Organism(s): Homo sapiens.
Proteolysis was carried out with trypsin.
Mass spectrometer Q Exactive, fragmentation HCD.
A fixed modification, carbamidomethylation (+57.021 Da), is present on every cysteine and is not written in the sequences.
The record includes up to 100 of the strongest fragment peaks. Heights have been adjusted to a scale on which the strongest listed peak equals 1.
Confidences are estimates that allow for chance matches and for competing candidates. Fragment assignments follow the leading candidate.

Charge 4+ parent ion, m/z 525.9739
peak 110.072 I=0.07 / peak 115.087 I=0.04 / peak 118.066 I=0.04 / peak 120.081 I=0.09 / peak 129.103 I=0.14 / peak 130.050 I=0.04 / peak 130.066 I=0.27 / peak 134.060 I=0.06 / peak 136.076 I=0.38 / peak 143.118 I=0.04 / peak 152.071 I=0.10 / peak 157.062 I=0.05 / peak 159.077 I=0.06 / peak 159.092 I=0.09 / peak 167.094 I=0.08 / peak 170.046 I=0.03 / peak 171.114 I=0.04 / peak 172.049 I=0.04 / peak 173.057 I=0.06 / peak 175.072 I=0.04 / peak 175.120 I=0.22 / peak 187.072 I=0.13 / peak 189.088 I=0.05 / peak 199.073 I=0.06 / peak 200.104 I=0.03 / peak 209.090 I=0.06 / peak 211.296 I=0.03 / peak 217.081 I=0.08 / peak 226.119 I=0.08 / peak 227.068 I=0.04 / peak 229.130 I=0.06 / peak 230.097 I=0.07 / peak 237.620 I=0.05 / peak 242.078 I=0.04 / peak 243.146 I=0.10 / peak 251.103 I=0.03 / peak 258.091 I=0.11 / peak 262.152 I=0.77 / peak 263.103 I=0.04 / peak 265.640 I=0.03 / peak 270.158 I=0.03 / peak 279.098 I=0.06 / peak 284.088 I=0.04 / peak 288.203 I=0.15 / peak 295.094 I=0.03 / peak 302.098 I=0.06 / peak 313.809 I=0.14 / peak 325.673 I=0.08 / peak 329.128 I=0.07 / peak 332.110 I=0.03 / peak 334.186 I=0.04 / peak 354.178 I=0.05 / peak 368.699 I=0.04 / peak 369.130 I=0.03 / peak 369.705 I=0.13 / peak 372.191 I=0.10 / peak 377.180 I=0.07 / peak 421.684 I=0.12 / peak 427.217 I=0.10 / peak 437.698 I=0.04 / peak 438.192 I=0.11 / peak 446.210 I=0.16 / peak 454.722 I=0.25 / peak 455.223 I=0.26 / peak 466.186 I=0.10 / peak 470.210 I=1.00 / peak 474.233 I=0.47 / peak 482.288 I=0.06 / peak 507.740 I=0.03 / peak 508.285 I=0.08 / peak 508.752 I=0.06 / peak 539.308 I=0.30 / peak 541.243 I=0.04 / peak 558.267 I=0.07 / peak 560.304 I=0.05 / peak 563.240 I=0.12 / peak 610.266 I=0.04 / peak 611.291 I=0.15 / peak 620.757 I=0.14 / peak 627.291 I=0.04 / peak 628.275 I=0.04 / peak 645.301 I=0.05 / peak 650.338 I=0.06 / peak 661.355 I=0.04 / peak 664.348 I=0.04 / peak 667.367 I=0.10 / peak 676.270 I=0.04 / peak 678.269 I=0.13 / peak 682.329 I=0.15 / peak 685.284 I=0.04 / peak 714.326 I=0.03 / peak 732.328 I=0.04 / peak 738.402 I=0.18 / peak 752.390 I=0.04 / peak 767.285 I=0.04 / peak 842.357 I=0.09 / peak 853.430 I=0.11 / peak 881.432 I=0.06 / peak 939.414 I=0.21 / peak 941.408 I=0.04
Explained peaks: Imm-H at 110.072, internal SS-H2O at 157.062, internal GE-CO at 159.077, Imm-W at 159.092, internal DG at 173.057, internal SS at 175.072, y1 at 175.120, internal GE at 187.072, internal SE-CO at 189.088, internal SE-H2O at 199.073, internal SE at 217.081, b2-NH3 at 226.119, internal PC-CO at 230.097, y4^2+ at 237.620, b2 at 243.146, internal PC at 258.091, y2 at 262.152, internal EDG-H2O at 284.088, internal EDG at 302.098, y8^3+ at 313.809, internal PCA at 329.128, internal SED at 332.110, b3-H2O at 354.178, b3 at 372.191, y3 at 377.180, y7^2+ at 421.684, internal PCAH at 466.186, y8^2+ at 470.210, y4 at 474.233, b4-NH3 at 541.243, b4 at 558.267, y10^2+ at 563.240, y5 at 611.291, y11^2+ at 620.757, b5-H2O at 627.291, b5-NH3 at 628.275, b5 at 645.301, y12-H2O^2+ at 676.270, internal PCAHPN(deam) at 678.269, y6 at 682.329, y12^2+ at 685.284, b6-H2O at 714.326, b6 at 732.328, y7 at 842.357, y8 at 939.414
ID: NKEWSSEDGEPCAHPN(deam)SR
Conf.: 99%
Mods: deamidation on N16
Theoretical neutral mass: 2099.8603 Da
Mass error: +2.9 ppm
Backbone bonds with an ion: 15 of 17
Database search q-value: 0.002
From protein: Phosphoenolpyruvate carboxykinase, cytosolic [GTP] (PCK1, P35558)
Residues: 388-405
Observed mass: 2099.866 Da
Residues the ladder does not order: N1-K2, G9-E10